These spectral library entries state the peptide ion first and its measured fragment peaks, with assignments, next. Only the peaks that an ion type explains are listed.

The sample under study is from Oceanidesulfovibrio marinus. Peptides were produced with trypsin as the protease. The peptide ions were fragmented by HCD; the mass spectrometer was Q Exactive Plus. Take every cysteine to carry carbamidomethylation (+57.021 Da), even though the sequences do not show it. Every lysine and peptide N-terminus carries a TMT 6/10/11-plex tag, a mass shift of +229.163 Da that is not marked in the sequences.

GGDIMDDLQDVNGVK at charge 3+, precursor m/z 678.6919
101.071:11.3% "Imm-Q"
104.053:18.9% "Imm-M"
230.170:30.6% "intact tag"
344.212:5.7% "b2+"
357.176:5.9% "int(DLQ)"
362.101:8.4% "int(MDD)"
376.275:100.0% "y1+"
459.240:18.9% "b3+"
475.344:13.8% "y2+"
532.365:33.8% "y3+"
572.323:37.4% "b4+"
629.381:10.2% "y4-NH3+"
646.408:53.5% "y4+"
703.363:19.3% "b5+"
745.478:9.6% "y5+"
818.388:12.8% "b6+"
843.475:3.6% "y6-NH3+"
860.504:11.3% "y6+"
933.418:63.2% "b7+"
1046.502:18.9% "b8+"
1174.561:6.2% "b9+"
1289.582:6.6% "b10+"
P(correct): 99%

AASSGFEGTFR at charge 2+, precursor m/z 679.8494
102.055:6.6% "Imm-E"
112.087:9.5% "Imm-R-NH3"
120.081:45.8% "Imm-F"
157.108:4.6% "y1-H2O+"
158.092:20.0% "y1-NH3+"
175.119:82.2% "y1+"
221.128:3.8% "int(TF-CO)"
230.170:100.0% "intact tag"
249.123:3.8% "int(TF)"
273.212:28.7% "a1+"
301.207:56.2% "b1+"
305.160:32.5% "y2-NH3+"
322.186:9.0% "y2+"
344.248:10.6% "a2+"
372.244:27.8% "b2+"
406.207:5.0% "y3-NH3+"
459.275:16.0% "b3+"
463.229:10.8% "y4-NH3+"
480.256:66.3% "y4+"
546.304:6.9% "b4+"
603.330:22.1% "b5+"
609.296:4.2% "y5+"
670.842:49.0% "parent-H2O++"
722.407:7.3% "a6+"
750.399:25.6% "b6+"
813.382:5.5% "y7+"
851.442:7.0% "a7+"
879.440:42.6% "b7+"
900.419:8.9% "y8+"
936.460:15.4% "b8+"
987.449:16.6% "y9+"
1019.500:8.0% "b9-H2O+"
1037.511:19.3% "b9+"
1058.488:32.5% "y10+"
P(correct): 99%

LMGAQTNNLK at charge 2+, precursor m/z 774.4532
104.053:2.8% "Imm-M"
230.170:80.4% "intact tag"
315.258:39.7% "a1+"
343.253:100.0% "b1+"
376.275:19.6% "y1+"
446.298:2.4% "a2+"
474.295:7.2% "b2+"
489.359:2.8% "y2+"
531.315:2.3% "b3+"
602.350:3.0% "b4+"
603.401:2.3% "y3+"
717.441:3.1% "y4+"
730.408:3.8% "b5+"
765.439:4.5% "parent-H2O++"
765.944:15.0% "parent-NH3++"
818.485:3.5% "y5+"
945.496:1.8% "b7+"
946.551:1.7% "y6+"
1059.540:3.4% "b8+"
1074.600:4.2% "y8+"
1172.619:2.8% "b9+"
1205.646:6.0% "y9+"
P(correct): 99%

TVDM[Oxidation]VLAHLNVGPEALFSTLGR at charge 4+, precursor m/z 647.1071
102.055:6.8% "Imm-E"
110.072:15.7% "Imm-H"
120.081:100.0% "Imm-F"
155.081:6.4% "int(GP)"
158.092:5.6% "y1-NH3+"
171.113:6.4% "int(LG)"
175.119:18.8% "y1+"
199.108:18.1% "int(PE-CO)"
201.087:5.5% "int(EA)"
207.113:6.2% "int(FS-CO)"
227.102:33.6% "int(PE)"
230.170:21.3% "intact tag"
232.140:10.5% "y2+"
235.108:6.5% "int(FS)"
284.124:11.4% "int(GPE)"
298.139:13.4% "int(PEA)"
345.224:17.4% "y3+"
355.159:5.3% "int(GPEA)"
446.272:28.5% "y4+"
515.290:4.4% "y5-H2O+"
533.304:81.5% "y5+"
545.313:6.8% "b3+"
556.803:20.9% "b8++"
613.345:12.2% "b9++"
662.361:10.0% "y6-H2O+"
670.366:46.7% "b10++"
680.372:89.5% "y6+"
719.899:38.6% "b11++"
739.894:5.6% "b12-NH3++"
748.411:84.8% "b12++"
791.420:9.0% "b5+"
793.459:17.4% "y7+"
847.464:5.1% "y8-NH3+"
861.457:27.5% "b14++"
864.490:4.9% "y8+"
896.976:21.6% "b15++"
904.503:5.4% "b6+"
911.535:6.7% "b7-CH4SO+"
953.518:5.9% "b16++"
975.543:6.9% "b7+"
P(correct): 99%